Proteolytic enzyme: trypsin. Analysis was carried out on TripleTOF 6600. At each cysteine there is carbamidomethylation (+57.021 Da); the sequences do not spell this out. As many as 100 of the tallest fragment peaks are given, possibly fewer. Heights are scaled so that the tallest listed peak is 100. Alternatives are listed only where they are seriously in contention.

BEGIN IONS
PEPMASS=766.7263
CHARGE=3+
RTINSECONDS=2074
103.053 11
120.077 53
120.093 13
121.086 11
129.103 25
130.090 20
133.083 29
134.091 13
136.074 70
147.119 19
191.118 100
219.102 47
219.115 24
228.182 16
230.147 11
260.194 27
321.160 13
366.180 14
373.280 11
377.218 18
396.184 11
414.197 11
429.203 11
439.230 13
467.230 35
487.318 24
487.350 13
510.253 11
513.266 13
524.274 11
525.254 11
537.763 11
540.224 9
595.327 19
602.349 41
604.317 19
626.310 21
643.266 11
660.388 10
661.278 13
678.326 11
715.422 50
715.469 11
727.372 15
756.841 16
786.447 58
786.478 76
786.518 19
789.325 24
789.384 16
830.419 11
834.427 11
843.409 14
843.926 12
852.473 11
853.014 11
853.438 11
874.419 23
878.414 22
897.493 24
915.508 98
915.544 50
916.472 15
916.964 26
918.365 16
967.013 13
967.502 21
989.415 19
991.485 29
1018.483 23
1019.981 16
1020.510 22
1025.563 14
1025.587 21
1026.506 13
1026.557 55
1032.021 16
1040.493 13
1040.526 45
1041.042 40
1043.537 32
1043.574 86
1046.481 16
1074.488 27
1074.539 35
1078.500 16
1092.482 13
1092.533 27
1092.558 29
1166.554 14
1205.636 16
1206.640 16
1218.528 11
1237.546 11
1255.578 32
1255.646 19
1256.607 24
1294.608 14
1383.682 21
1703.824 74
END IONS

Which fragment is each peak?
y2 +LK = 260.194, y3 +L = 373.280, y4 +N = 487.318, y5 +D = 602.349, y6 +L = 715.422, y7 +A = 786.478, y8 +E = 915.508, y9 +Q = 1043.574, y10 +Y = 1206.640, y15 = 1703.824, y16 2+ +K = 916.472, y17 2+ +T = 967.013, y18 2+ +F = 1040.526, b2 +AF = 219.115, b3 +F = 366.180, b4 +T = 467.230, b5 +K = 595.327, b9 = 991.485, b10 +T = 1092.533, b11 +Y = 1255.578, b12 +Q = 1383.682, b13 2+ +E = 756.841, b18 2+ = 1019.981, y1-H2O = 129.103, y1-NH3 = 130.090, y8-H2O = 897.493, y9-H2O = 1025.563, y9-NH3 = 1026.557, y9-H2O 2+ = 513.266, y15-H2O 2+ = 843.409, y15-NH3 2+ = 843.926, y18-NH3 2+ = 1032.021, b10-H2O = 1074.539, b10-H2O 2+ = 537.763, b11-H2O = 1237.546, a2 = 191.118, a4 = 439.230, internal-TK = 230.147, internal-FTK = 377.218, internal-FFT = 396.184, internal-ALDN = 414.197, internal-EALD = 429.203, internal-PPDSTY = 661.278, imm. Y = 136.074, y16 2+ 13C = 916.964, y17 2+ 13C = 967.502, y18 2+ 13C = 1041.042

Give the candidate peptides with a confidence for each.
1. AFFTKPPDSTYQEALDNLLK (confidence 99%)

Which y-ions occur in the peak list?
y2, y3, y4, y5, y6, y7, y8, y9, y10, y15, y16, y17 and y18.

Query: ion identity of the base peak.
You are looking at a2 at m/z 191.118, which corresponds to the first 2 residues (AF), charge 1+, minus CO.

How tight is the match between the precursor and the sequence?
Computed m/z 766.7266, giving -0.4 ppm error.

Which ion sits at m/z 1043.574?
m/z 1043.574 is identified as y9, representing the last 9 residues (QEALDNLLK), charge 1+.